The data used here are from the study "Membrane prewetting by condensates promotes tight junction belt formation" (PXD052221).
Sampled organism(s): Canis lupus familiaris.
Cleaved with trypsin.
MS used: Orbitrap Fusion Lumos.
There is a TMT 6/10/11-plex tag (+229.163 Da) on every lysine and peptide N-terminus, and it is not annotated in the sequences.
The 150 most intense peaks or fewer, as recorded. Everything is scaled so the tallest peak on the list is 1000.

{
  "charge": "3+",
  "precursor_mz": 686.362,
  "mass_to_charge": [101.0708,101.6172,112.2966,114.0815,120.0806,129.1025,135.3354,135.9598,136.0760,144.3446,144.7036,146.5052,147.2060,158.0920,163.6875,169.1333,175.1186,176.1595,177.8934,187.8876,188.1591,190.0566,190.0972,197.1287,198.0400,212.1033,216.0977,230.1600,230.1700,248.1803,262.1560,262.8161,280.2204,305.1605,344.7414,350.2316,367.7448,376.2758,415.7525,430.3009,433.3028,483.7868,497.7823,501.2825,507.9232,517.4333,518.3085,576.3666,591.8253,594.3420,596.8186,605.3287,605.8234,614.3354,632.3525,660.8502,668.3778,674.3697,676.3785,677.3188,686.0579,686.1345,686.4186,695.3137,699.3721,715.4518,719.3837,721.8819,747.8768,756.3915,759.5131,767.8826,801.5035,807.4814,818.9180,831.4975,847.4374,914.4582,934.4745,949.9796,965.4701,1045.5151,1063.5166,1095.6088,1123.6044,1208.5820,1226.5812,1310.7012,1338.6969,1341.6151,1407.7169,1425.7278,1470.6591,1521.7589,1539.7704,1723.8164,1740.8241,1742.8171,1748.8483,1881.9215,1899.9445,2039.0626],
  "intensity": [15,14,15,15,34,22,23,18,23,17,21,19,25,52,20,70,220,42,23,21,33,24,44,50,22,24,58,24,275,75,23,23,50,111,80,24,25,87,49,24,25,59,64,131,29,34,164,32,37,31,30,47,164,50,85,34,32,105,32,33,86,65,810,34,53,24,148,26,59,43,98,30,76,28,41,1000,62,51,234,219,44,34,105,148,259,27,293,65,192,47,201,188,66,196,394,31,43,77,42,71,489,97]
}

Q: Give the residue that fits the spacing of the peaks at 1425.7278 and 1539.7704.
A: The step is 114.0426; asparagine (N) has residue mass 114.0429 and matches it.

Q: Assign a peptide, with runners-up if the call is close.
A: KEDYESQSNPVFR (99%)

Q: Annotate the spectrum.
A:
101.0708 → Imm-Q
120.0806 → Imm-F
136.0760 → Imm-Y
158.0920 → y1-NH3
169.1333 → PV-CO internal
175.1186 → y1
197.1287 → PV internal
212.1033 → NP internal
216.0977 → SQ internal
230.1700 → tag ion
305.1605 → y2-NH3
497.7823 → b4^2
501.2825 → y4-NH3
518.3085 → y4
596.8186 → b6-H2O^2
605.8234 → b6^2
632.3525 → y5
660.8502 → b7-H2O^2
719.3837 → y6
818.9180 → b10^2
831.4975 → b3
847.4374 → y7
934.4745 → y8
1045.5151 → y9-H2O
1063.5166 → y9
1095.6088 → a5
1123.6044 → b5
1226.5812 → y10
1310.7012 → a7
1338.6969 → b7
1341.6151 → y11
1407.7169 → b8-H2O
1425.7278 → b8
1470.6591 → y12
1521.7589 → b9-H2O
1539.7704 → b9